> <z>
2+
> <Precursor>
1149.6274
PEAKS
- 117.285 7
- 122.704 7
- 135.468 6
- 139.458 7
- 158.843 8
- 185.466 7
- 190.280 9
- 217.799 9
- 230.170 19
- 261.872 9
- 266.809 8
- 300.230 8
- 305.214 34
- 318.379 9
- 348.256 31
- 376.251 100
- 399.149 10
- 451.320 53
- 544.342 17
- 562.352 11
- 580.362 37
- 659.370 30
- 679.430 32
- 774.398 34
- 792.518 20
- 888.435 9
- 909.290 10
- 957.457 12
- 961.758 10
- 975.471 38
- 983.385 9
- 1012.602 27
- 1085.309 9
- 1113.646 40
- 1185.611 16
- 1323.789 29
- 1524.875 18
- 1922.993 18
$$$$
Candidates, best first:
* [TMTpro]-APADDGGSPITGYLVEK[TMTpro] [very strong]
Calculated monoisotopic mass: 2297.2400 Da
Error: +0.1 ppm
Backbone bonds with an ion: 12 of 16
Taxon: Mus musculus
Residues whose order the peaks leave open: P2-A3, P9-I10, G12-Y13
Ions assigned: 305.214 [cleaved tag] | 348.256 [a1] | 376.251 [b1] | 399.149 [internal-PADD] | 451.320 [y1] | 544.342 [b3] | 562.352 [y2-H2O] | 580.362 [y2] | 659.370 [b4] | 679.430 [y3] | 774.398 [b5] | 792.518 [y4] | 888.435 [b7] | 957.457 [b8-H2O] | 975.471 [b8] | 1012.602 [y6] | 1113.646 [y7] | 1185.611 [b10] | 1323.789 [y9] | 1524.875 [y12] | 1922.993 [y16]

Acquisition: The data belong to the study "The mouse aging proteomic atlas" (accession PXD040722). Derived from Mus musculus. The sample: strain: C57BL/6J; genotype: wild type; mixed in run: ages 6, 15, 24 and 30 months. Protease: trypsin. MS used: Orbitrap Fusion Lumos.